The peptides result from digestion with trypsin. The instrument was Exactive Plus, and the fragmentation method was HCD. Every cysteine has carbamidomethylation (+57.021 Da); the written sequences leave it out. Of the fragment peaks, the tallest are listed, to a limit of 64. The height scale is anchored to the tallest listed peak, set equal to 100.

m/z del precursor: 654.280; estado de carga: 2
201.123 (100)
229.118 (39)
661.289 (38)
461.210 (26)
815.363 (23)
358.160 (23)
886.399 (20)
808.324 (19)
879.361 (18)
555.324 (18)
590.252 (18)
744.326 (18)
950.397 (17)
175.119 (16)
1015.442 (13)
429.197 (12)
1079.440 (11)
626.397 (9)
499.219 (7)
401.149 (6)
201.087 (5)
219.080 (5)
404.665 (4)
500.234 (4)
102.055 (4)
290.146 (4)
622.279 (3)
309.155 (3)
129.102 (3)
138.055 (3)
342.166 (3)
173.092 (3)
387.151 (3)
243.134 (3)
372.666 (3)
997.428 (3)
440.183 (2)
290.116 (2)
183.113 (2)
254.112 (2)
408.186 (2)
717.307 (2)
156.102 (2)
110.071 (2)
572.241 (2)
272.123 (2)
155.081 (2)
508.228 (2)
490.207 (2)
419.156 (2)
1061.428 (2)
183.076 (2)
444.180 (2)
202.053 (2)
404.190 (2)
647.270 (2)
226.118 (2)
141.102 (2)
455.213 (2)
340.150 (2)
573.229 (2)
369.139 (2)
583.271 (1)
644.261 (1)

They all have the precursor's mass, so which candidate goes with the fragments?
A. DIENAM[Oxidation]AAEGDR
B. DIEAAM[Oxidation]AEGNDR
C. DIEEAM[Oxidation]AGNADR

Answer B: DIEAAM[Oxidation]AEGNDR. Count the b and y ions that match: 6 for A, 17 for B and 6 for C.

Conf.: firm
Fragment matches: y1 = 175.119, y2 = 290.146, y3 = 404.190, y4 = 461.210, y5 = 590.252, y6 = 661.289, y7 = 808.324, y7++ = 404.665, y8 = 879.361, y8++ = 440.183, y9 = 950.397, y10 = 1079.440, b2 = 229.118, b3 = 358.160, b4 = 429.197, b5 = 500.234, b6 = 647.270, y4-NH3 = 444.180, y5-H2O = 572.241, y5-NH3 = 573.229, y6-NH3 = 644.261, y7-CH4SO = 744.326, y7-CH4SO++ = 372.666, y8-CH4SO = 815.363, y8-CH4SO++ = 408.186, y9-CH4SO = 886.399, y10-CH4SO = 1015.442, y10-H2O = 1061.428, b3-H2O = 340.150, b6-CH4SO = 583.271, a2 = 201.123, prec-CH4SO++ = 622.279, int EA-CO = 173.092, int EA-H2O = 183.076, int EA = 201.087, int AM[Oxidation] = 219.080, int IE = 243.134, int EAA-H2O = 254.112, int EAA = 272.123, int AAM[Oxidation] = 290.116, int EAAM[Oxidation] = 419.156, immonium E = 102.055